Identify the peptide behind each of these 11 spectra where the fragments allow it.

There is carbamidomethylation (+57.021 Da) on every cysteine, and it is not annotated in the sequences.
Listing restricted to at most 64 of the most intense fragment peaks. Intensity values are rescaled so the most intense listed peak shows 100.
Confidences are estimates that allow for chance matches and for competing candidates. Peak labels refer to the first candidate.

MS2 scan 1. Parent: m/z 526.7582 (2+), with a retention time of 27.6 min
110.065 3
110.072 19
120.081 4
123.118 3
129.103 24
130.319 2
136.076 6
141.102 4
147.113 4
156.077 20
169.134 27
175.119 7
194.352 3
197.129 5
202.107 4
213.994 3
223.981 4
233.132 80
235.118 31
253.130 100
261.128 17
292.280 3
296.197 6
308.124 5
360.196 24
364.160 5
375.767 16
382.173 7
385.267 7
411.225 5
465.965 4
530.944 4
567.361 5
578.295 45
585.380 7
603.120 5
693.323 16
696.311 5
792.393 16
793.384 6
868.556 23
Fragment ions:
m/z 110.07: imm(H)
m/z 156.08: y1
m/z 197.13: b2-CH4SO
m/z 233.13: a2
m/z 235.12: y2-H2O
m/z 253.13: y2
m/z 261.13: b2
m/z 296.20: b3-CH4SO
m/z 360.20: b3
m/z 364.16: y3-H2O
m/z 382.17: y3
m/z 411.23: b4-CH4SO
m/z 578.30: y5
m/z 693.32: y6
m/z 792.39: y7
Top hit: M(ox)IVDPVEPH
Probability: 99%
Mods: oxidation on M1
Share of listed intensity explained: 68%
Source protein: Transcription intermediary factor 1-beta (TRIM28, Q13263)
Location: 378-386
Organism: Homo sapiens

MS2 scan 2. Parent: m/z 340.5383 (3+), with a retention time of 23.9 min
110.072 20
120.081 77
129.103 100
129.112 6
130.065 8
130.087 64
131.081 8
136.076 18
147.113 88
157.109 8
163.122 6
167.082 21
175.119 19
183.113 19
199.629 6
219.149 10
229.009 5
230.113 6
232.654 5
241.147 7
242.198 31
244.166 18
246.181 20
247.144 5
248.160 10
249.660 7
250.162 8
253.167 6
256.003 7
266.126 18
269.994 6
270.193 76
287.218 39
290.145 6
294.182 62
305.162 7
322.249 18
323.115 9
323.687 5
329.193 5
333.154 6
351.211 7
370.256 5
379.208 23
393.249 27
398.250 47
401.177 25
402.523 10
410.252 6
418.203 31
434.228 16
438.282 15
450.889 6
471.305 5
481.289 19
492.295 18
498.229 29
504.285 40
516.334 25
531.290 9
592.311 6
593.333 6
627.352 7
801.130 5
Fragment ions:
m/z 120.08: imm(F)
m/z 129.10: y1-H2O
m/z 129.11: a1
m/z 130.09: y1-NH3
m/z 147.11: y1
m/z 199.63: b3^2
m/z 219.15: int VF-CO
m/z 230.11: int QT
m/z 241.15: b4-H2O^2
m/z 242.20: a2
m/z 247.14: int VF
m/z 253.17: b2-NH3
m/z 270.19: b2
m/z 294.18: y2
m/z 370.26: a3
m/z 393.25: y3
m/z 398.25: b3
m/z 481.29: b4-H2O
m/z 504.29: y4-NH3
m/z 627.35: b5
Top hit: RLQTQVFK
Probability: 75%
Alternatives: something else (25%)

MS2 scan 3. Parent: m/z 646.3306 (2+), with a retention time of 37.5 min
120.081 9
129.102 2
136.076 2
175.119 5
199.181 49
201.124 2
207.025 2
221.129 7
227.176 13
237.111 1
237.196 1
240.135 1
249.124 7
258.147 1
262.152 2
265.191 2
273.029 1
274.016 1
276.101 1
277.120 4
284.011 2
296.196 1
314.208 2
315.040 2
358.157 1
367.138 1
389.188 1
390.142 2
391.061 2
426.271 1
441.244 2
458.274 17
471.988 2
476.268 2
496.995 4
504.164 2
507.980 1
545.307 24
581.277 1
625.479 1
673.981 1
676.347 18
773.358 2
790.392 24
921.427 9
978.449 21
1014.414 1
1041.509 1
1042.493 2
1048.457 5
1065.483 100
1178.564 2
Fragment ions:
m/z 175.12: y1
m/z 199.18: a2
m/z 201.12: int IS
m/z 227.18: b2
m/z 240.14: int ISG-H2O
m/z 258.15: int ISG
m/z 262.15: y2
m/z 276.10: int SGM
m/z 296.20: b3-H2O
m/z 314.21: b3
m/z 389.19: int ISGM
m/z 390.14: int SGMN
m/z 441.24: y4-NH3
m/z 458.27: y4
m/z 545.31: y5
m/z 581.28: y11-NH3^2
m/z 676.35: y6
m/z 773.36: y7-NH3
m/z 790.39: y7
m/z 921.43: y8
m/z 978.45: y9
m/z 1048.46: y10-NH3
m/z 1065.48: y10
m/z 1178.56: y11
Top hit: IISGMNMSPVSR
Probability: 99%
Mods: none
Share of listed intensity explained: 82%

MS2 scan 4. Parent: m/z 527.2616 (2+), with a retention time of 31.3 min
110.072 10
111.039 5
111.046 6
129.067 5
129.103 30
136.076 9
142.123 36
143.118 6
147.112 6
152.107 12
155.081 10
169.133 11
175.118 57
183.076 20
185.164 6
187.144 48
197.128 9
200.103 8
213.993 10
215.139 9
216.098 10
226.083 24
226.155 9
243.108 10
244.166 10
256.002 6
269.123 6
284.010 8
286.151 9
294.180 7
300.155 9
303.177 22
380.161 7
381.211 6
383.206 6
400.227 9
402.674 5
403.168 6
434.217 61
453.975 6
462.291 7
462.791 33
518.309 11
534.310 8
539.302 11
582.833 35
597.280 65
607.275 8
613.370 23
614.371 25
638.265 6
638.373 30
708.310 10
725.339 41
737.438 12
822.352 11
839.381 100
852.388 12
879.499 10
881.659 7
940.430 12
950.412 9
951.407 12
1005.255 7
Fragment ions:
m/z 136.08: imm(Y)
m/z 175.12: y1
m/z 187.14: a2
m/z 197.13: b2-H2O
m/z 215.14: b2
m/z 216.10: int TN
m/z 243.11: int NQ
m/z 286.15: y2-NH3
m/z 303.18: y2
m/z 434.22: y3
m/z 597.28: y4
m/z 708.31: y5-NH3
m/z 725.34: y5
m/z 822.35: y6-NH3
m/z 839.38: y6
m/z 940.43: y7
Top hit: LTNQYMQR
Probability: 99%
Mods: none
Share of listed intensity explained: 46%

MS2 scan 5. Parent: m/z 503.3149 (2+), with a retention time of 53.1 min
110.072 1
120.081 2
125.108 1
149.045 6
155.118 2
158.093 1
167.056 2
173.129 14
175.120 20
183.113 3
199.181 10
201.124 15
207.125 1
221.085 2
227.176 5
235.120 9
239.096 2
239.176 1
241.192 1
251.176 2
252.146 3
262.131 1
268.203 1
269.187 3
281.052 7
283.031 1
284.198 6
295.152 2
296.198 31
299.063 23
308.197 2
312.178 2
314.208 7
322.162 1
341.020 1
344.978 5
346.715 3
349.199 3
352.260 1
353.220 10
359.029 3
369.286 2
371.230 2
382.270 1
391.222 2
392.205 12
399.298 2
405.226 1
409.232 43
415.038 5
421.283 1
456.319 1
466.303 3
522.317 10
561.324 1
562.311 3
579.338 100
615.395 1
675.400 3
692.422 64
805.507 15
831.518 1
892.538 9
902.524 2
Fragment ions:
m/z 110.07: imm(H)
m/z 158.09: y1-NH3
m/z 173.13: a2
m/z 175.12: y1
m/z 183.11: b2-H2O
m/z 199.18: int IL-CO
m/z 201.12: b2
m/z 207.13: int PH-CO
m/z 227.18: int IL
m/z 235.12: int PH
m/z 284.20: int ILG
m/z 295.15: y2-NH3
m/z 296.20: b3-H2O
m/z 312.18: y2
m/z 314.21: b3
m/z 346.72: y6^2
m/z 371.23: int SILG
m/z 391.22: y3-H2O
m/z 392.21: y3-NH3
m/z 405.23: int GLPH
m/z 409.23: y3
m/z 466.30: b5-H2O
m/z 522.32: y4
m/z 562.31: y5-NH3
m/z 579.34: y5
m/z 675.40: y6-NH3
m/z 692.42: y6
m/z 805.51: y7
m/z 831.52: b8
m/z 892.54: y8
Top hit: LSILGLPHR
Probability: 99%
Mods: none
Share of listed intensity explained: 79%

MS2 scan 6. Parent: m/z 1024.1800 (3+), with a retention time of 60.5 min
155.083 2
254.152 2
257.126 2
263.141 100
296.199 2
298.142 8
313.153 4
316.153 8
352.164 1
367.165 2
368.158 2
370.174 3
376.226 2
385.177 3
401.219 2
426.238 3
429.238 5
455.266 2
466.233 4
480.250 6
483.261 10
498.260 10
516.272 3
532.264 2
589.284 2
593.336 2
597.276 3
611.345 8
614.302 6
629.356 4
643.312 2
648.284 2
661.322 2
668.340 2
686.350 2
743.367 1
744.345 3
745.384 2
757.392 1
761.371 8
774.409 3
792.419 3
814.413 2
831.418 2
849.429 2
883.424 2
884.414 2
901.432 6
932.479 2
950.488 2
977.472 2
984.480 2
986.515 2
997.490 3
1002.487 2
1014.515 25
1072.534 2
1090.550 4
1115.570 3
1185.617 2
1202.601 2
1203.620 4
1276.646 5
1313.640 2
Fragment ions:
m/z 155.08: int PG
m/z 254.15: int PGV
m/z 257.13: int QQ
m/z 263.14: y2
m/z 298.14: b3-H2O
m/z 313.15: int PTN
m/z 316.15: b3
m/z 370.17: int GPTN
m/z 376.23: y3
m/z 401.22: int PGVF
m/z 426.24: int PTNI
m/z 429.24: b4
m/z 498.26: b5-H2O
m/z 516.27: b5
m/z 532.26: int PGVFM
m/z 589.28: int PGVFMG
m/z 611.35: b6-H2O
m/z 629.36: b6
m/z 774.41: b7-H2O
m/z 792.42: b7
m/z 932.48: b9-H2O
m/z 950.49: b9
m/z 1090.55: b11-H2O
m/z 1276.65: y12
Top hit: DSILSLYGTGTIQ(deam)QQSTPGVFMGPTNIPF
Probability: 25%
Alternatives: DSILSLYGTGTIQQQ(deam)STPGVFMGPTNIPF (25%); DSILSLYGTGTIQQ(deam)QSTPGVFMGPTNIPF (25%); DSILSLYGTGTIQQQSTPGVFMGPTNIPF picked at isotope +1 (15%)
Source protein: Stromal membrane-associated protein 1 (SMAP1, Q8IYB5)
Location: 303-331
Organism: Homo sapiens

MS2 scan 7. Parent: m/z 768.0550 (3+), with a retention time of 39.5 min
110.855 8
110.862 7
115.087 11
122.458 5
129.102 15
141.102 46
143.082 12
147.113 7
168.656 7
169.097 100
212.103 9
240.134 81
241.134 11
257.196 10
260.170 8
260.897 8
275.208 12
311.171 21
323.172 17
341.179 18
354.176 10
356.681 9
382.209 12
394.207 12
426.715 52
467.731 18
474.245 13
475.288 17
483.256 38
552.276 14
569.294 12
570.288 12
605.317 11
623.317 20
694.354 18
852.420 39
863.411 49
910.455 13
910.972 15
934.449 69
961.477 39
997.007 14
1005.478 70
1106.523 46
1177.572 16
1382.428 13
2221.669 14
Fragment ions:
m/z 115.09: a2
m/z 129.10: y1-H2O
m/z 141.10: int AP-CO
m/z 143.08: b2
m/z 147.11: y1
m/z 169.10: int AP
m/z 240.13: b3
m/z 241.13: b3 M+1
m/z 257.20: y2-H2O
m/z 275.21: y2
m/z 311.17: b4
m/z 382.21: b5
m/z 467.73: y9^2
m/z 475.29: y4
m/z 483.26: b6
m/z 623.32: b8-H2O
m/z 694.35: b9-H2O
m/z 863.41: y8
m/z 910.46: y20^2
m/z 934.45: y9
m/z 1005.48: y10
m/z 1106.52: y11
m/z 1177.57: y12
Top hit: AAPAATGTAAAASLATAAGSEDAEKK
Probability: 99%
Mods: none
Share of listed intensity explained: 66%
Source protein: Y-box-binding protein 3 (YBX3, P16989)
Location: 60-85
Organism: Homo sapiens

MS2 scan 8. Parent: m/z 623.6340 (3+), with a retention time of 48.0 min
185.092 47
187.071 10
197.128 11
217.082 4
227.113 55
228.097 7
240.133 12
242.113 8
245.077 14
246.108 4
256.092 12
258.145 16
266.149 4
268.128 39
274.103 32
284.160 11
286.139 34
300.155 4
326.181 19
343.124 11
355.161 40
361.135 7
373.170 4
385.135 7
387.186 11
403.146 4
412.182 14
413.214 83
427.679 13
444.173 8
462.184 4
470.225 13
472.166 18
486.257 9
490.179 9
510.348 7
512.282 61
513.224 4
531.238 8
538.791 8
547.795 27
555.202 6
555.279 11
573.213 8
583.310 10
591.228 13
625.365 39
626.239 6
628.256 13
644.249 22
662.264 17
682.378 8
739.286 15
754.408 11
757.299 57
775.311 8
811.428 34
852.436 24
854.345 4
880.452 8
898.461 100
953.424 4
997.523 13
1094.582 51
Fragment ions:
m/z 185.09: b2
m/z 187.07: int GE
m/z 197.13: int PV
m/z 217.08: int TD
m/z 227.11: y2
m/z 228.10: int TSG-H2O
m/z 245.08: int DE
m/z 246.11: int TSG
m/z 256.09: int GTD-H2O
m/z 258.15: a3
m/z 266.15: int PVS-H2O
m/z 268.13: b3-H2O
m/z 274.10: int GTD
m/z 284.16: int PVS
m/z 286.14: b3
m/z 300.16: int GEL
m/z 326.18: y3
m/z 355.16: b4-H2O
m/z 361.14: int SGTD
m/z 373.17: b4
m/z 387.19: int SGEL
m/z 403.15: int GTDE
m/z 412.18: b5-H2O
m/z 413.21: y4
m/z 470.23: int PVSGE
m/z 512.28: y5
m/z 513.22: b6-H2O
m/z 531.24: b6
m/z 538.79: y11-H2O^2
m/z 547.80: y11^2
m/z 583.31: int PVSGEL
m/z 625.37: y6
m/z 628.26: b7-H2O
m/z 754.41: y7
m/z 757.30: b8-H2O
m/z 775.31: b8
m/z 811.43: y8
m/z 854.35: b9-H2O
m/z 880.45: y9-H2O
m/z 898.46: y9
m/z 953.42: b10-H2O
m/z 997.52: y10
m/z 1094.58: y11
Top hit: (ac)-AATSGTDEPVSGELVSVAH
Probability: 99%
Mods: acetylation on the N-terminus
Share of listed intensity explained: 80%
Source protein: Protein PBDC1 (PBDC1, Q9BVG4)
Location: 2-20
Organism: Homo sapiens

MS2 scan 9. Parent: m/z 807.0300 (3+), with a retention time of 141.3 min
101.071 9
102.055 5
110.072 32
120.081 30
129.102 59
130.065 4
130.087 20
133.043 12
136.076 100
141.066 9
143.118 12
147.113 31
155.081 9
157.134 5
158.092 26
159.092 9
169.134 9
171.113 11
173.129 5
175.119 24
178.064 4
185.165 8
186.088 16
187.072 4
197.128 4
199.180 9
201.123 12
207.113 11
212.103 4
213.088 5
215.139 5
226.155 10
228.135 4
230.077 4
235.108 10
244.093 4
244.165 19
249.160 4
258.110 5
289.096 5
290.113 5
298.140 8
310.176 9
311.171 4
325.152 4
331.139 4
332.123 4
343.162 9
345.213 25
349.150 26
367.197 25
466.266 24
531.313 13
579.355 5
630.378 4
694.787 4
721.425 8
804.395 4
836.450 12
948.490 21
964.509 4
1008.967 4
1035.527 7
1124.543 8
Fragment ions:
m/z 101.07: imm(Q)
m/z 129.10: y1-H2O
m/z 130.09: y1-NH3
m/z 133.04: imm(C(cam))
m/z 136.08: imm(Y)
m/z 147.11: y1
m/z 158.09: a2
m/z 186.09: b2
m/z 187.07: int AD
m/z 207.11: int AY-CO
m/z 228.14: int NL
m/z 230.08: int DN
m/z 235.11: int AY
m/z 244.09: int QD
m/z 258.11: int DAA
m/z 289.10: int CQ
m/z 310.18: y2
m/z 331.14: b3-H2O
m/z 332.12: b3-NH3
m/z 343.16: int IDN
m/z 349.15: b3
m/z 367.20: y3
m/z 466.27: y4
m/z 579.36: y5
m/z 721.43: y7
m/z 804.40: b7
m/z 836.45: y8
m/z 964.51: y9
m/z 1124.54: y10
Top hit: NAYIDNLM(ox)ADGTCQDAAIVGYK
Probability: 90%
Mods: oxidation on M8
Share of listed intensity explained: 57%
Source protein: Profilin-1 (PFN1, P07737)
Location: 5-26
Organism: Homo sapiens

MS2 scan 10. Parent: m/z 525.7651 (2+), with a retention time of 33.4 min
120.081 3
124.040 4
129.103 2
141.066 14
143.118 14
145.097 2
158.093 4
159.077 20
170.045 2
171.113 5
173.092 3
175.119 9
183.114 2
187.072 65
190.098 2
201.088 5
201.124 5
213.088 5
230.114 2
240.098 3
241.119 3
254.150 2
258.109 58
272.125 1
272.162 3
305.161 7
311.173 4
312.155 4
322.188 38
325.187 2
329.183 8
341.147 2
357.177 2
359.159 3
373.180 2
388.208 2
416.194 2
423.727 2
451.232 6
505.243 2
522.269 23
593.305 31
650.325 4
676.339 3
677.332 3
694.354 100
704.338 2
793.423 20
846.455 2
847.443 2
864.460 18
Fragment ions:
m/z 120.08: imm(F)
m/z 143.12: int AV-CO
m/z 145.10: int TA-CO
m/z 158.09: y1-NH3
m/z 159.08: a2
m/z 171.11: int AV
m/z 173.09: int TA
m/z 175.12: y1
m/z 183.11: int VT-H2O
m/z 187.07: b2
m/z 201.09: int EA
m/z 201.12: int VT
m/z 230.11: a3
m/z 240.10: b3-H2O
m/z 254.15: int AVT-H2O
m/z 258.11: b3
m/z 272.13: int AAE
m/z 272.16: int AVT
m/z 305.16: y2-NH3
m/z 322.19: y2
m/z 329.18: a4
m/z 357.18: b4
m/z 388.21: y7-H2O^2
m/z 423.73: y8-H2O^2
m/z 451.23: y3
m/z 505.24: y4-NH3
m/z 522.27: y4
m/z 593.31: y5
m/z 676.34: y6-H2O
m/z 677.33: y6-NH3
m/z 694.35: y6
m/z 793.42: y7
m/z 846.46: y8-H2O
m/z 864.46: y8
Top hit: GEAVTAAEFR
Probability: 99%
Mods: none
Share of listed intensity explained: 89%

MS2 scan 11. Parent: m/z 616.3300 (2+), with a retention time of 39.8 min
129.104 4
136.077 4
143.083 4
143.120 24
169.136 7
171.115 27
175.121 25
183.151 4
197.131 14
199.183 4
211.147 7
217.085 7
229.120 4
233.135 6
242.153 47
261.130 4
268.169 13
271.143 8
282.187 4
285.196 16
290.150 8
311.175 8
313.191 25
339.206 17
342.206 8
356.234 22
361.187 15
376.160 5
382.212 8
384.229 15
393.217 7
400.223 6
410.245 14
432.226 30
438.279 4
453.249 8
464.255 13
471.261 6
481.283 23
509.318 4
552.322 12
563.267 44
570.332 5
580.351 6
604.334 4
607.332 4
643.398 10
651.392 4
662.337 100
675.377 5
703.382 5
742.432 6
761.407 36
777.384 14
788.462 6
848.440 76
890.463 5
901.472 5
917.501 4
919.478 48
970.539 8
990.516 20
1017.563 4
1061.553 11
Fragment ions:
m/z 143.08: int AA
m/z 143.12: a2
m/z 171.12: b2
m/z 175.12: y1
m/z 242.15: b3
m/z 285.20: a4
m/z 290.15: y2
m/z 313.19: b4
m/z 356.23: a5
m/z 361.19: y3
m/z 384.23: b5
m/z 432.23: y4
m/z 453.25: b6-H2O
m/z 471.26: b6
m/z 552.32: b7-H2O
m/z 563.27: y5
m/z 570.33: b7
m/z 607.33: p-H2O^2
m/z 651.39: b8-H2O
m/z 662.34: y6
m/z 761.41: y7
m/z 848.44: y8
m/z 901.47: y9-H2O
m/z 919.48: y9
m/z 990.52: y10
m/z 1061.55: y11
Top hit: GLAAASVVMAADR
Probability: 99%
Mods: none
Share of listed intensity explained: 69%
Source protein: Testis-specific Y-encoded-like protein 1 (TSPYL1, Q9H0U9)
Location: 107-119
Organism: Homo sapiens

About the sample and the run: organism=Homo sapiens. The peptide ions were fragmented by HCD.